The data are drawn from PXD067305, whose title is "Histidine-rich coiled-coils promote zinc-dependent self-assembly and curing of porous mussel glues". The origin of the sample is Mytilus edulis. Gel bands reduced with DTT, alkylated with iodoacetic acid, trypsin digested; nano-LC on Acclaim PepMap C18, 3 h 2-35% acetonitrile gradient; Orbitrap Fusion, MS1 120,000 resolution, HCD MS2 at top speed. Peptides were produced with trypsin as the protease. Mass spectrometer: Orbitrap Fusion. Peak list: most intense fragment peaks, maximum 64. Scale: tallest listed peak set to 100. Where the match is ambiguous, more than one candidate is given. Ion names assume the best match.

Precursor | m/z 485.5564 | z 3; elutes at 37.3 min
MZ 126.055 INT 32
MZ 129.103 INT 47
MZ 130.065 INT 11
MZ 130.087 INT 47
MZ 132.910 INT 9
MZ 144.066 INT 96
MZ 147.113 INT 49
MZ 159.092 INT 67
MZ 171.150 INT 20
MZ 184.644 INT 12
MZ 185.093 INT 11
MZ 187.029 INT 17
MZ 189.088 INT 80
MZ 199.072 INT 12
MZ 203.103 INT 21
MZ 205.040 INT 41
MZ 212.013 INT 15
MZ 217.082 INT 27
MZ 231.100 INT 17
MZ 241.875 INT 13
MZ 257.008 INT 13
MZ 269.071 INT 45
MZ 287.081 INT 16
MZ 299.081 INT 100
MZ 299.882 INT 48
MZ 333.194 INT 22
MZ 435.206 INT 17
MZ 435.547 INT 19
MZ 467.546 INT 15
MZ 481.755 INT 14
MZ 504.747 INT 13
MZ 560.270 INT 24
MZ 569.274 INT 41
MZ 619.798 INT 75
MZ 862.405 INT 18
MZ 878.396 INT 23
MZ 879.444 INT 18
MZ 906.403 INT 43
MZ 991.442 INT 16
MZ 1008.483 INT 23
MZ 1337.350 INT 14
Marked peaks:
mz,ion
147.113,y_1 +K
333.194,y_2 +W
879.444,y_6
1008.483,y_7 +E
504.747,y_7++
569.274,y_8++ +E
619.798,y_9++ +T
217.082,b_2 +DT
129.103,y_1-H2O
130.087,y_1-NH3
862.405,y_6-NH3
560.270,y_8-H2O++
199.072,b_2-H2O
189.088,a_2
185.093,internal-TT-H2O
203.103,internal-TT
231.100,internal-TE
159.092,W immonium
Suggested sequence: DTTEENREFWK
Confidence: almost certain
Competing matches: nothing close
Modifications: none
Elemental formula: C63H91N17O23
Theoretical neutral mass: 1453.6474 Da
Mass error: -0.0 ppm
Explained intensity: 49%
Bonds covered: 6 of 10
Protein's organism: Mytilus edulis
Precursor neutral mass: 1453.647 Da